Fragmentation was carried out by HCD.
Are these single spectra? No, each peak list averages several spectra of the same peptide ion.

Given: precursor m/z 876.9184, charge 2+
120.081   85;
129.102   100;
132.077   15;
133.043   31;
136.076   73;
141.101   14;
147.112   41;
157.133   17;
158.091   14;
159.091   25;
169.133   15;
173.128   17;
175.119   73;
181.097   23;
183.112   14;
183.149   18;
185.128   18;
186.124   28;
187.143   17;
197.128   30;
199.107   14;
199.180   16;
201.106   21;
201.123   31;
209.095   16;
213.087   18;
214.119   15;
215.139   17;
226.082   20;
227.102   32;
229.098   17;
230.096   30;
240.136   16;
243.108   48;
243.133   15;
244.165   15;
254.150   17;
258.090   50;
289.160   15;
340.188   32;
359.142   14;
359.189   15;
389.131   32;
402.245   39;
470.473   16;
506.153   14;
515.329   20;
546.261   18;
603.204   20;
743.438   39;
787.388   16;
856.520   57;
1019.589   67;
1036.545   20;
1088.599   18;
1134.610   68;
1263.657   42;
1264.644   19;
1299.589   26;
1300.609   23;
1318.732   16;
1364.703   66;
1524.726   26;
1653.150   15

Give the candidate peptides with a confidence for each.
MPC[Carbamidomethyl]TEDYLS[Formyl]LILNR - 0.99

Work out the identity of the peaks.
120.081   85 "?";
129.102   100 "?";
132.077   15 "?";
133.043   31 "immonium C(cam)";
136.076   73 "immonium Y";
141.101   14 "?";
147.112   41 "?";
157.133   17 "?";
158.091   14 "y1-NH3";
159.091   25 "?";
169.133   15 "?";
173.128   17 "?";
175.119   73 "y1";
181.097   23 "?";
183.112   14 "?";
183.149   18 "?";
185.128   18 "?";
186.124   28 "?";
187.143   17 "?";
197.128   30 "?";
199.107   14 "?";
199.180   16 "?";
201.106   21 "a2";
201.123   31 "?";
209.095   16 "?";
213.087   18 "?";
214.119   15 "?";
215.139   17 "?";
226.082   20 "?";
227.102   32 "?";
229.098   17 "b2";
230.096   30 "?";
240.136   16 "?";
243.108   48 "?";
243.133   15 "?";
244.165   15 "?";
254.150   17 "?";
258.090   50 "?";
289.160   15 "y2";
340.188   32 "?";
359.142   14 "PC[Carbamidomethyl]T internal";
359.189   15 "?";
389.131   32 "b3";
402.245   39 "y3";
470.473   16 "?";
506.153   14 "C[Carbamidomethyl]TED internal";
515.329   20 "y4";
546.261   18 "?";
603.204   20 "PC[Carbamidomethyl]TED internal";
743.438   39 "y6";
787.388   16 "?";
856.520   57 "y7";
1019.589   67 "y8";
1036.545   20 "?";
1088.599   18 "?";
1134.610   68 "y9";
1263.657   42 "y10";
1264.644   19 "y10 M+1";
1299.589   26 "?";
1300.609   23 "?";
1318.732   16 "?";
1364.703   66 "y11";
1524.726   26 "y12";
1653.150   15 "?"